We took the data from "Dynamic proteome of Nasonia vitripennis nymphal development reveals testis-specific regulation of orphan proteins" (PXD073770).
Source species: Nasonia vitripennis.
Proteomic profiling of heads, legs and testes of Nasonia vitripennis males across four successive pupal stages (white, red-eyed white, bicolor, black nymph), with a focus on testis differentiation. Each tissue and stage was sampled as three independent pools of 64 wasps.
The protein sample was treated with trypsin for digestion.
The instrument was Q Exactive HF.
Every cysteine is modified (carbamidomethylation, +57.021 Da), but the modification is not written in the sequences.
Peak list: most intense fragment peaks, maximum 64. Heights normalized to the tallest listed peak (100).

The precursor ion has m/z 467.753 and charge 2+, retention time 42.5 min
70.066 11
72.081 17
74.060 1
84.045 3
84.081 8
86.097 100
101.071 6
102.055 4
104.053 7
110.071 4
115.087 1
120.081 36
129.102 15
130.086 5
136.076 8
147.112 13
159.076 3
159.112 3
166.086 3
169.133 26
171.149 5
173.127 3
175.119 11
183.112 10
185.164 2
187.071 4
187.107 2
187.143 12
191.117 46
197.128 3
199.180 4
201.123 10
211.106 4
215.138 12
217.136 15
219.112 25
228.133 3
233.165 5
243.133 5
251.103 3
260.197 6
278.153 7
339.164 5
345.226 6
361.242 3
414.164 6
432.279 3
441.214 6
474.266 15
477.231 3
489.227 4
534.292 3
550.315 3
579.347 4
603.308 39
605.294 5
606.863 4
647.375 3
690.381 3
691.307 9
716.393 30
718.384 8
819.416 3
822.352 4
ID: AFIEEAVR
How sure: near certain
Next best: none
Molecular formula: C42H67N11O13 | Intensity explained: 55% | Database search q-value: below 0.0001 | Source protein: Phosphoenolpyruvate carboxykinase [GTP] (100115526, A0A7M7G288) | Location: 131-138 | Taxon: Nasonia vitripennis | Neutral mass: 933.491 Da | Order not fixed by the main ion series: A1-F2, A6-V7
Peak identities: 72.081 -> immonium V, 84.045 -> immonium E-18, 86.097 -> immonium L/I, 102.055 -> immonium E, 120.081 -> immonium F, 175.119 -> y1, 191.117 -> a2, 215.138 -> int. IE-28, 219.112 -> b2, 243.133 -> int. IE, 345.226 -> y3, 474.266 -> y4, 603.308 -> y5, 716.393 -> y6